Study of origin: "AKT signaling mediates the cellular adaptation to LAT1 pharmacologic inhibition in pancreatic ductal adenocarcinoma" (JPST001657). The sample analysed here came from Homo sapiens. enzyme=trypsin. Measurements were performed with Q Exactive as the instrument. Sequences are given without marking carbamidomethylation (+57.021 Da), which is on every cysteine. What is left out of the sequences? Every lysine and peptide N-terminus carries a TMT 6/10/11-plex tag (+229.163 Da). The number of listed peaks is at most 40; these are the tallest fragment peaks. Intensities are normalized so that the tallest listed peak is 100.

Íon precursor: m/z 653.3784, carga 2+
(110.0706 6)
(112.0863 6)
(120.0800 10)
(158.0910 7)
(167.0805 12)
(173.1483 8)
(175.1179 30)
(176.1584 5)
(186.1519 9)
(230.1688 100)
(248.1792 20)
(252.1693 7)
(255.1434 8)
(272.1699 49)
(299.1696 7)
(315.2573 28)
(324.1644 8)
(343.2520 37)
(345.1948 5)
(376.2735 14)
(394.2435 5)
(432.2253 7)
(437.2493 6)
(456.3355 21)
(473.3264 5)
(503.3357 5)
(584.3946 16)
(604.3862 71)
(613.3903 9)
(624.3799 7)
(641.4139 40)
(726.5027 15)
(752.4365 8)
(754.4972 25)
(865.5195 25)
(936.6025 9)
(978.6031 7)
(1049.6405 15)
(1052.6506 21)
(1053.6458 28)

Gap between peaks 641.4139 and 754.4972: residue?
The interval measures 113.0833 and matches leucine or isoleucine (L/I), residue mass 113.0841.

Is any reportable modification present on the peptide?
Reportable modification: yes; phosphorylation on S7.

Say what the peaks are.
175.1179 [y1]; 272.1699 [y2]; 343.2520 [b1]; 456.3355 [b2]; 584.3946 [b3]; 641.4139 [b4]; 754.4972 [b5]; 158.0910 [y1-NH3]; 255.1434 [y2-NH3]; 324.1644 [y5-H2O++]; 752.4365 [y7-H3PO4]; 865.5195 [y8-H3PO4]; 936.6025 [b7-H3PO4]; 315.2573 [a1]; 726.5027 [a5]; 604.3862 [parent-H3PO4++]; 299.1696 [int. LQG]; 112.0863 [imm R-NH3]; 230.1688 [tag ion]

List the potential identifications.
ILQGLLS[Phospho]PR (99%)

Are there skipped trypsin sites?
There are none.